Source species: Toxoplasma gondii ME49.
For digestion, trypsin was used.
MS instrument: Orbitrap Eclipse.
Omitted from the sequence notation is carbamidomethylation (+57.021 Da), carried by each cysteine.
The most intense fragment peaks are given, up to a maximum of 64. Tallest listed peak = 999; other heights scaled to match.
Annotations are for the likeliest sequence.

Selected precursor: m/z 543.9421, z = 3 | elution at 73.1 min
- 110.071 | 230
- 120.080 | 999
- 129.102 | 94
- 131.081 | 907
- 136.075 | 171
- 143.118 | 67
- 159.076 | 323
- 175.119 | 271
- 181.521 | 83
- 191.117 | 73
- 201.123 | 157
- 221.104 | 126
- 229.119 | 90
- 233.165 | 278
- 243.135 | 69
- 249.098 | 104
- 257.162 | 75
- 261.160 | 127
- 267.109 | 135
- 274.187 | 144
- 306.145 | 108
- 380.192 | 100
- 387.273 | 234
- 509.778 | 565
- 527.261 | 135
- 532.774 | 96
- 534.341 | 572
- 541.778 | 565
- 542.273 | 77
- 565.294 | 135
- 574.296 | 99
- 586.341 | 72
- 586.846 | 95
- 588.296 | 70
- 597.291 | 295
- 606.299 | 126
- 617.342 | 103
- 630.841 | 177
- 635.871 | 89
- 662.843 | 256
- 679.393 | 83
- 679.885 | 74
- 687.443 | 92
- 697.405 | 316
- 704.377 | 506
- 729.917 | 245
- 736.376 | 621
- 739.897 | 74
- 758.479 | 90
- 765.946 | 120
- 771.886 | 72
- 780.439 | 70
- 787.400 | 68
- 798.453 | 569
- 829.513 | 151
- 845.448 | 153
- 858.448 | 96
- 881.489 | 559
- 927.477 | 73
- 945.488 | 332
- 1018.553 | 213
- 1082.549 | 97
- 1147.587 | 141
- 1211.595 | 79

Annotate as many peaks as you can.
* 175.12 = y(1)+ +R
* 274.19 = y(2)+ +V
* 387.27 = y(3)+ +L
* 534.34 = y(4)+ +F
* 697.41 = y(5)+ +Y
* 798.45 = y(6)+ +T
* 945.49 = y(7)+ +M[+15.9949]
* 1082.55 = y(8)+ +H
* 541.78 = y(8)++
* 1211.60 = y(9)+ +E
* 606.30 = y(9)++
* 662.84 = y(10)++ +L
* 736.38 = y(11)++ +F
* 159.08 = b(2)+ +SA
* 306.15 = b(3)+ +F
* 257.16 = y(2)-NH3+
* 780.44 = y(6)-H2O+
* 881.49 = y(7)-CH4SO+
* 927.48 = y(7)-H2O+
* 1018.55 = y(8)-CH4SO+
* 509.78 = y(8)-CH4SO++
* 532.77 = y(8)-H2O++
* 1147.59 = y(9)-CH4SO+
* 574.30 = y(9)-CH4SO++
* 597.29 = y(9)-H2O++
* 630.84 = y(10)-CH4SO++
* 704.38 = y(11)-CH4SO++
* 131.08 = a(2)+
* 233.17 = internal-FL-CO
* 243.14 = internal-LE
* 249.10 = internal-EH-H2O
* 261.16 = internal-FL
* 267.11 = internal-EH
* 380.19 = internal-LEH
* 527.26 = internal-FLEH
* 110.07 = imm(H)
* 120.08 = imm(F)
* 136.08 = imm(Y)

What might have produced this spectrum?
1. SAFLEHM[+15.9949]TYFLVR (confident, 99%)

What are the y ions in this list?
y1, y2, y3, y4, y5, y6, y7, y8, y9, y10 and y11.

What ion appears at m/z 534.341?
The identity of the m/z 534.341 peak is y(4)+: the last 4 residues (FLVR), charge 1+.

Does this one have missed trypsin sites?
Count: 0.